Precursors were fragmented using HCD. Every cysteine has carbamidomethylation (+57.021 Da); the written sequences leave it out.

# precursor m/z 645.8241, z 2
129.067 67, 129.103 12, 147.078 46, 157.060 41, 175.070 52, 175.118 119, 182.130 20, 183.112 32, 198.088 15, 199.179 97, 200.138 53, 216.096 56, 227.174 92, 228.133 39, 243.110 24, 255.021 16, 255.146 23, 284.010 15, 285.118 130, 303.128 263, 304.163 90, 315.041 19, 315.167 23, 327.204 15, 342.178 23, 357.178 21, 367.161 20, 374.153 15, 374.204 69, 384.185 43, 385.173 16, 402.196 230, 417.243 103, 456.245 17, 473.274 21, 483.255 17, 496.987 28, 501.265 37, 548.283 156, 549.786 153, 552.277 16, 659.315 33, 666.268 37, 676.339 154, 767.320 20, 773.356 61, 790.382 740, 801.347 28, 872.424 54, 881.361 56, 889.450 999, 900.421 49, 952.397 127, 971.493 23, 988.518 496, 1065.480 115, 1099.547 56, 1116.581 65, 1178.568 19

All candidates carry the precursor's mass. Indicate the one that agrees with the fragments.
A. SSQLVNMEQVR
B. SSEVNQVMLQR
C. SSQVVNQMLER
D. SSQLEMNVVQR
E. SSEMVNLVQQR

SSQVVNQMLER, labeled C. A count of matched b and y ions gives 5 for A, 3 for B, 13 for C, 5 for D and 3 for E.

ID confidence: secure, 99%
Marked peaks: a2 at 147.078; b2-H2O at 157.060; b2 at 175.070; y1 at 175.118; int(SQ-H2O) at 198.088; int(QV-CO) at 200.138; int(SQ) at 216.096; int(QV) at 228.133; b3-H2O at 285.118; b3 at 303.128; y2 at 304.163; int(SQV) at 315.167; int(VNQ) at 342.178; b4-H2O at 384.185; b4-NH3 at 385.173; b4 at 402.196; y3 at 417.243; b5-H2O at 483.255; b5 at 501.265; y4 at 548.283; y9-H2O^2 at 549.786; y5-NH3 at 659.315; y5 at 676.339; y6-NH3 at 773.356; y6 at 790.382; y7-NH3 at 872.424; y7 at 889.450; y8-NH3 at 971.493; y8 at 988.518; y9-NH3 at 1099.547; y9 at 1116.581